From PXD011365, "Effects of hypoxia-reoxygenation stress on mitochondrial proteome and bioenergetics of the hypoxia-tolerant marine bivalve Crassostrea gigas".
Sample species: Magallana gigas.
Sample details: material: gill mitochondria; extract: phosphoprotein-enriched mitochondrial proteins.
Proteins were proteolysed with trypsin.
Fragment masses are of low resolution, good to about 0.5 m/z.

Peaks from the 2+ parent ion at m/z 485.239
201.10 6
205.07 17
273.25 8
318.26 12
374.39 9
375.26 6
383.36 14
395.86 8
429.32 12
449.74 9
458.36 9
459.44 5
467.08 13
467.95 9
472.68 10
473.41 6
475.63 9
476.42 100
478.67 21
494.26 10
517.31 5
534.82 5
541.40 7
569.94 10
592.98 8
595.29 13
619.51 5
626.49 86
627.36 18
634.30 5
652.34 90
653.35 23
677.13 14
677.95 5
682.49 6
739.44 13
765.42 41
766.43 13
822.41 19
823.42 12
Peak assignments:
494.26: y4
595.29: y5
652.34: y6
765.42: y7
383.36: y7++
822.41: y8
205.07: b2
318.26: b3
375.26: b4
634.30: y6-H2O
458.36: b5-H2O
476.42: prec-H2O++
653.35: y6 iso1
766.43: y7 iso1
Best candidate: FGLGTSMEK
Confidence in the match: 0.99
Alternative assignments: none in contention
Calculated monoisotopic mass: 968.4637 Da; Measured neutral mass: 968.463 Da